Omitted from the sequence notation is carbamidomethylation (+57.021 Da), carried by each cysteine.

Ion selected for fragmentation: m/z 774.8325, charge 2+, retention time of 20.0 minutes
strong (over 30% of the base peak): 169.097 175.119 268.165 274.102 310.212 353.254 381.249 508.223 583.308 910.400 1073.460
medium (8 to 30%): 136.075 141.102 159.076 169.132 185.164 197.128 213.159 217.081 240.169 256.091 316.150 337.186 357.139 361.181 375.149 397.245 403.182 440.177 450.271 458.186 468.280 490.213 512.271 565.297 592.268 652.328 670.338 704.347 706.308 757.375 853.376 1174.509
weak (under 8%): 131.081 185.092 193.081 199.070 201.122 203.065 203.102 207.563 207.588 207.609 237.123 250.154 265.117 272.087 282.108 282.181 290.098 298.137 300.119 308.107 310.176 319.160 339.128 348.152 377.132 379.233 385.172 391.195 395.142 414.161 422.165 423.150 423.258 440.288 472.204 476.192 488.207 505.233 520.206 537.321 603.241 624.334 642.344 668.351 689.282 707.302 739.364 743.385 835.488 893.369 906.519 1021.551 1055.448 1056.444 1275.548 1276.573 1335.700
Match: TGDTTYGFNSNTDR
Est. probability: 99%
Elemental formula: C63H93N19O27; Matched intensity: 33%; Neutral mass: 1547.650 Da; Residues whose order the peaks leave open: T1-G2, T12-D13
Annotated peaks: a2 at 131.08; immonium Y at 136.08; b2 at 159.08; y1 at 175.12; b3-H2O at 256.09; b3 at 274.10; b4-H2O at 357.14; b4 at 375.15; y3 at 391.20; b5-H2O at 458.19; b5 at 476.19; y4-NH3 at 488.21; y4 at 505.23; y5 at 592.27; y6-NH3 at 689.28; y6 at 706.31; y7 at 853.38; y8-NH3 at 893.37; y8 at 910.40; y9-H2O at 1055.45; y9-NH3 at 1056.44; y9 at 1073.46; y10 at 1174.51; y11 at 1275.55

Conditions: Digest: trypsin. Instrument used: Q Exactive. Fragmentation used: HCD.